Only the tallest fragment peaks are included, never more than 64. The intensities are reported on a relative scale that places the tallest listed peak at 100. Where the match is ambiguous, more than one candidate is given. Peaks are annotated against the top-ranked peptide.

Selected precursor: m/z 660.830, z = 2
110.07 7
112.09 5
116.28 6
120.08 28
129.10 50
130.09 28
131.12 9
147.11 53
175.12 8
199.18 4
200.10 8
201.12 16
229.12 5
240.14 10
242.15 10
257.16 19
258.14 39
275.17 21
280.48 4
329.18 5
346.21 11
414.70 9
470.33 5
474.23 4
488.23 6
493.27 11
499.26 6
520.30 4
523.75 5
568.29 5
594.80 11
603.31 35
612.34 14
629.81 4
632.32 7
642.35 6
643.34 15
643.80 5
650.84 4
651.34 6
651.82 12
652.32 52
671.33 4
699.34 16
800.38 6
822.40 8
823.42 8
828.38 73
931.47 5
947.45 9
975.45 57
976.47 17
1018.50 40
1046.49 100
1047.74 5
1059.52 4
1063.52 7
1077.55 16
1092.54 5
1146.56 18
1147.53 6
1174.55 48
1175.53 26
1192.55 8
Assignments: 147.11 y1, 275.17 y2, 346.21 y3, 493.27 y4, 822.40 y7, 1092.54 y9, 603.31 y10(2+), 229.12 b2, 499.26 b4, 699.34 b6, 828.38 b7, 414.70 b7(2+), 975.45 b8, 488.23 b8(2+), 1046.49 b9, 523.75 b9(2+), 1174.55 b10, 129.10 y1-H2O, 130.09 y1-NH3, 257.16 y2-H2O, 258.14 y2-NH3, 329.18 y3-NH3, 594.80 y10-NH3(2+), 201.12 a2, 800.38 a7, 947.45 a8, 1018.50 a9, 1146.56 a10, 651.82 p-H2O(2+), 652.32 p-NH3(2+), 200.10 AQ internal, 112.09 immonium R-NH3, 120.08 immonium F
Peptide matches:
  DLNRAEEFAQK: 0.99
Molecular formula: C56H89N17O20
Calculated mass: 1319.6470 Da
Intensity explained: 77%
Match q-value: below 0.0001
Organism: Mus musculus

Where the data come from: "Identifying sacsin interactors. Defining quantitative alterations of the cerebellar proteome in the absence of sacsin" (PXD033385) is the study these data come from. Species in the dataset: Homo sapiens and Mus musculus. The sample: strain: C57BL/6; material: cerebellum; genotype: wild type; extract: whole tissue lysate (8 M urea); method: Orbitrap Exploris 480. Protease: trypsin. Fragmentation = HCD.